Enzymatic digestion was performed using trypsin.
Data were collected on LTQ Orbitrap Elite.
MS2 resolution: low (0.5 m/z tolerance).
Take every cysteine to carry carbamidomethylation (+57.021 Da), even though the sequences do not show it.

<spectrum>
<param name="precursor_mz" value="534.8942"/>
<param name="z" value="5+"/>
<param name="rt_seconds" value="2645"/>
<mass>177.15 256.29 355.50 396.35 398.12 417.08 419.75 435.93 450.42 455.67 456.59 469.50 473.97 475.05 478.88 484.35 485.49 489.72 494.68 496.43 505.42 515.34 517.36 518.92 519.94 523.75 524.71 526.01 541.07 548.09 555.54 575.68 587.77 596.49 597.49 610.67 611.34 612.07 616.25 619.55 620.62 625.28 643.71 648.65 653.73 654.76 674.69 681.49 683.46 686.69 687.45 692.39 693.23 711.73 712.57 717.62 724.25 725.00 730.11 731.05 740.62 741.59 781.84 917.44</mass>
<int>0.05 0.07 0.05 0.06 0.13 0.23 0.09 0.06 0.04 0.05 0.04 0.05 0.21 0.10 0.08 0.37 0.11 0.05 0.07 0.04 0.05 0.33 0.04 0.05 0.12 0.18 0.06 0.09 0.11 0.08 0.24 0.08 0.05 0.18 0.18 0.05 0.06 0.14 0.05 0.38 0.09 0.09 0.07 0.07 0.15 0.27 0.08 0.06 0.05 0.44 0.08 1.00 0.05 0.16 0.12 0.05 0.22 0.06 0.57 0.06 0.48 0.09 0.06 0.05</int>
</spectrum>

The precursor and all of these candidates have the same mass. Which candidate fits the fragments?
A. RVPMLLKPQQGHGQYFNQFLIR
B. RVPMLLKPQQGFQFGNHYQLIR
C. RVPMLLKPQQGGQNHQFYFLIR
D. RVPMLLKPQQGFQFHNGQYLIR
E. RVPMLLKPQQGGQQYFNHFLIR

RVPMLLKPQQGGQQYFNHFLIR, labeled E.

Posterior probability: 99%
Ions assigned:
- y17+++ or b6-H2O+, 692.39
- y18+++, 730.11
- y12++, 740.62
- y9++, 619.55
- b4+, 484.35
- y8++, 555.54
- b11+++, 417.08
- y7++, 473.97
- b10++, 596.49
- y11++, 711.73
- b12++, 653.73
- b4+ iso1, 485.49
- b11++, 625.28
- b7++, 419.75
- b2+, 256.29
- b13++, 717.62
- b3++, 177.15